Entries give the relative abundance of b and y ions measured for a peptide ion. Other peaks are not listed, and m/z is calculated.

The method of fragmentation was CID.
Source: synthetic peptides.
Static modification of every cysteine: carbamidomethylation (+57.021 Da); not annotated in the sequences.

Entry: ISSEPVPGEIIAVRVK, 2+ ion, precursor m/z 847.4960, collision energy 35
246.181: 0.5 <y2>, 288.155: 0.4 <b3>
402.282: 7.7 <y3>, 417.198: 5.8 <b4>
464.303: 1.8 <y8(2+)>, 501.351: 5.2 <y4>
514.251: 2.6 <b5>, 541.340: 28.0 <y10(2+)>
572.388: 13.5 <y5>, 590.874: 1.4 <y11(2+)>
613.319: 12.5 <b6>, 639.401: 40.5 <y12(2+)>
685.472: 9.6 <y6>, 703.922: 5.7 <y13(2+)>
710.372: 4.4 <b7>, 724.909: 5.3 <b14(2+)>
747.438: 22.9 <y14(2+)>, 767.393: 2.9 <b8>
774.443: 6.7 <b15(2+)>, 790.954: 8.1 <y15(2+)>
798.556: 15.7 <y7>, 896.436: 3.0 <b9>
927.599: 3.7 <y8>, 984.620: 8.2 <y9>
1009.520: 5.8 <b10>, 1081.673: 100.0 <y10>
1122.604: 4.4 <b11>, 1180.741: 5.6 <y11>
1193.641: 2.4 <b12>, 1277.794: 32.4 <y12>
1292.710: 5.6 <b13>, 1406.837: 0.9 <y13>
1448.811: 1.9 <b14>, 1493.869: 1.4 <y14>
1547.879: 4.2 <b15>, 1580.901: 0.2 <y15>

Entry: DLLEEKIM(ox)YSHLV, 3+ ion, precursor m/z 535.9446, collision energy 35
228.134: 0.9 <y4(2+)>, 229.118: 19.0 <b2>
231.170: 0.8 <y2>, 309.666: 0.4 <y5(2+)>
342.202: 9.1 <b3>, 364.695: 0.3 <b6(2+)>
368.229: 0.7 <y3>, 383.184: 2.1 <y6(2+)>
421.237: 3.3 <b7(2+)>, 439.726: 1.7 <y7(2+)>
455.261: 1.6 <y4>, 471.245: 5.2 <b4>
494.755: 1.7 <b8(2+)>, 503.773: 5.4 <y8(2+)>
568.294: 16.7 <y9(2+)>, 576.286: 0.4 <b9(2+)>
600.288: 1.7 <b5>, 618.325: 2.9 <y5>
632.816: 56.4 <y10(2+)>, 688.332: 2.5 <b11(2+)>
689.358: 100.0 <y11(2+)>, 728.383: 1.3 <b6>
744.874: 4.3 <b12(2+)>, 745.900: 5.1 <y12(2+)>
765.360: 1.5 <y6>, 841.467: 1.8 <b7>
878.444: 0.3 <y7>, 988.502: 0.1 <b8>
1006.539: 0.1 <y8>, 1135.582: 0.1 <y9>
1264.624: 0.1 <y10>

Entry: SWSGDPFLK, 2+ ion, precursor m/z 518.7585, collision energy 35
147.113: 0.2 <y1>, 260.197: 0.5 <y2>
274.119: 46.9 <b2>, 361.151: 5.1 <b3>
407.265: 0.2 <y3>, 418.172: 0.6 <b4>
475.243: 1.2 <y8(2+)>, 504.318: 7.7 <y4>
533.199: 4.5 <b5>, 619.345: 1.4 <y5>
676.366: 11.5 <y6>, 763.398: 100.0 <y7>
777.320: 0.3 <b7>, 890.404: 5.0 <b8>
949.478: 0.1 <y8>

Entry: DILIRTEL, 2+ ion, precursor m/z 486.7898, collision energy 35
229.118: 48.4 <b2>, 261.145: 59.0 <y2>
306.197: 0.3 <b5(2+)>, 316.192: 3.4 <y5(2+)>
342.202: 31.0 <b3>, 356.721: 4.2 <b6(2+)>
362.192: 6.2 <y3>, 372.734: 33.5 <y6(2+)>
421.243: 58.3 <b7(2+)>, 429.276: 16.2 <y7(2+)>
455.286: 23.3 <b4>, 518.293: 32.5 <y4>
611.388: 7.2 <b5>, 631.377: 54.3 <y5>
712.435: 4.4 <b6>, 744.461: 100.0 <y6>
841.478: 33.8 <b7>, 857.545: 0.4 <y7>

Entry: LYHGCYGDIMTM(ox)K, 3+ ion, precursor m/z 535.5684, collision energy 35
198.102: 0.2 <y3(2+)>, 236.121: 2.4 <b4(2+)>
263.622: 1.9 <y4(2+)>, 277.155: 2.3 <b2>
294.148: 1.7 <y2>, 316.136: 0.7 <b5(2+)>
320.164: 9.1 <y5(2+)>, 395.196: 20.7 <y3>
397.668: 5.6 <b6(2+)>, 406.188: 3.3 <y7(2+)>
414.214: 1.6 <b3>, 426.179: 5.3 <b7(2+)>
471.235: 2.8 <b4>, 483.692: 42.7 <b8(2+)>
487.720: 2.8 <y8(2+)>, 526.236: 100.0 <y4>
540.234: 0.6 <b9(2+)>, 567.735: 3.0 <y9(2+)>
605.755: 6.8 <b10(2+)>, 631.266: 3.1 <b5>
639.320: 15.1 <y5>, 656.278: 2.9 <b11(2+)>
664.775: 2.7 <y11(2+)>, 729.796: 2.8 <b12(2+)>
746.307: 3.0 <y12(2+)>, 754.347: 12.1 <y6>
794.329: 4.3 <b6>, 811.369: 6.7 <y7>
851.350: 4.9 <b7>, 966.377: 23.2 <b8>
974.432: 0.4 <y8>, 1079.462: 4.6 <b9>
1210.502: 0.1 <b10>

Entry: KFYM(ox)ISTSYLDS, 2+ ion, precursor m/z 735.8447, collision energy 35
221.077: 2.6 <y2>, 276.171: 1.2 <b2>
334.161: 5.0 <y3>, 439.234: 4.3 <b3>
444.220: 0.6 <b7(2+)>, 497.224: 5.6 <y4>
569.268: 12.1 <b9(2+)>, 584.256: 6.2 <y5>
586.269: 9.6 <b4>, 625.810: 28.3 <b10(2+)>
683.323: 100.0 <b11(2+)>, 685.304: 9.1 <y6>
699.353: 41.8 <b5>, 772.336: 16.9 <y7>
786.385: 10.3 <b6>, 885.420: 6.3 <y8>
887.433: 10.8 <b7>, 974.465: 12.9 <b8>
1032.455: 3.3 <y9>, 1137.529: 25.0 <b9>
1195.519: 2.0 <y10>, 1250.613: 22.1 <b10>
1342.587: 0.3 <y11>, 1365.640: 0.6 <b11>

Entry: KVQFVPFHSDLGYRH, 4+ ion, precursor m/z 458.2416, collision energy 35
156.077: 2.5 <y1>, 159.085: 0.1 <y3(3+)>
178.092: 0.1 <y4(3+)>, 178.618: 0.1 <b3(2+)>
228.171: 2.1 <b2>, 238.124: 1.3 <y3(2+)>
252.152: 0.1 <b4(2+)>, 254.129: 0.1 <y6(3+)>
266.635: 2.2 <y4(2+)>, 301.687: 2.3 <b5(2+)>
312.178: 1.5 <y2>, 323.177: 21.9 <y5(2+)>
328.520: 0.1 <b8(3+)>, 328.826: 3.6 <y8(3+)>
350.213: 1.3 <b6(2+)>, 356.229: 2.1 <b3>
357.531: 0.7 <b9(3+)>, 380.690: 0.5 <y6(2+)>
395.873: 0.2 <b10(3+)>, 410.200: 31.6 <y10(3+)>
424.206: 6.6 <y7(2+)>, 433.568: 0.2 <b11(3+)>
443.223: 1.4 <y11(3+)>, 475.241: 3.8 <y3>
492.246: 0.1 <y12(3+)>, 492.277: 0.1 <b8(2+)>
492.736: 14.2 <y8(2+)>, 503.298: 25.2 <b4>
532.263: 6.4 <y4>, 534.932: 1.9 <y13(3+)>
535.793: 1.1 <b9(2+)>, 566.270: 7.4 <y9(2+)>
567.955: 6.7 <y14(3+)>, 593.306: 28.6 <b10(2+)>
602.366: 10.0 <b5>, 614.797: 100.0 <y10(2+)>
645.347: 2.2 <y5>, 649.848: 1.9 <b11(2+)>
664.331: 3.4 <y11(2+)>, 678.359: 1.5 <b12(2+)>
699.419: 0.3 <b6>, 737.865: 10.3 <y12(2+)>
759.891: 0.1 <b13(2+)>, 760.374: 1.0 <y6>
801.894: 0.1 <y13(2+)>, 846.487: 1.5 <b7>
847.406: 2.6 <y7>, 851.428: 0.1 <y14(2+)>
983.546: 0.1 <b8>, 984.465: 0.5 <y8>
1070.578: 0.1 <b9>, 1131.533: 0.1 <y9>
1228.586: 0.1 <y10>

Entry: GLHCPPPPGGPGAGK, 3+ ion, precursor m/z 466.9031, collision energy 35
138.089: 0.1 <y3(2+)>, 147.113: 1.1 <y1>
171.113: 4.7 <b2>, 204.134: 0.7 <y2>
215.126: 2.4 <y5(2+)>, 272.148: 0.8 <y7(2+)>
275.171: 0.8 <y3>, 283.131: 4.7 <b5(2+)>
308.172: 5.5 <b3>, 320.674: 9.2 <y8(2+)>
331.658: 48.7 <b6(2+)>, 369.201: 17.9 <y9(2+)>
380.184: 93.0 <b7(2+)>, 417.727: 21.8 <y10(2+)>
428.710: 19.7 <b8(2+)>, 429.246: 19.7 <y5>
457.221: 37.6 <b9(2+)>, 468.202: 0.1 <b4>
485.732: 1.4 <b10(2+)>, 486.267: 4.2 <y6>
534.258: 3.6 <b11(2+)>, 543.289: 24.0 <y7>
546.269: 5.1 <y12(2+)>, 565.255: 12.3 <b5>
598.287: 2.7 <b13(2+)>, 614.798: 2.6 <y13(2+)>
626.798: 2.1 <b14(2+)>, 640.341: 100.0 <y8>
662.308: 12.5 <b6>, 671.340: 0.5 <y14(2+)>
737.394: 16.7 <y9>, 759.361: 2.6 <b7>
834.447: 2.7 <y10>, 856.413: 0.2 <b8>
913.435: 0.3 <b9>, 970.456: 0.3 <b10>
1124.531: 0.1 <b12>

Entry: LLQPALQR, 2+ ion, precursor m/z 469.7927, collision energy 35
175.119: 2.0 <y1>, 227.175: 16.9 <b2>
244.153: 1.9 <y4(2+)>, 292.679: 0.2 <y5(2+)>
303.178: 7.9 <y2>, 355.234: 40.7 <b3>
356.709: 37.5 <y6(2+)>, 413.251: 3.2 <y7(2+)>
416.262: 2.0 <y3>, 452.287: 1.2 <b4>
487.299: 1.2 <y4>, 523.324: 1.0 <b5>
584.352: 100.0 <y5>, 636.408: 2.0 <b6>
712.410: 32.4 <y6>, 764.466: 1.5 <b7>
825.494: 0.5 <y7>

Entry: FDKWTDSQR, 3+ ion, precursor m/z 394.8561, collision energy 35
152.092: 0.2 <y2(2+)>, 175.119: 10.4 <y1>
195.608: 4.9 <y3(2+)>, 253.122: 3.5 <y4(2+)>
263.103: 17.0 <b2>, 289.142: 8.0 <b4(2+)>
303.178: 16.9 <y2>, 303.646: 16.9 <y5(2+)>
339.666: 19.1 <b5(2+)>, 390.210: 32.7 <y3>
391.198: 0.6 <b3>, 397.179: 0.2 <b6(2+)>
440.695: 3.9 <b7(2+)>, 460.733: 79.5 <y7(2+)>
504.725: 2.9 <b8(2+)>, 505.237: 48.6 <y4>
518.246: 100.0 <y8(2+)>, 577.277: 7.2 <b4>
606.284: 7.7 <y5>, 678.325: 4.8 <b5>
792.363: 6.5 <y6>, 793.352: 4.9 <b6>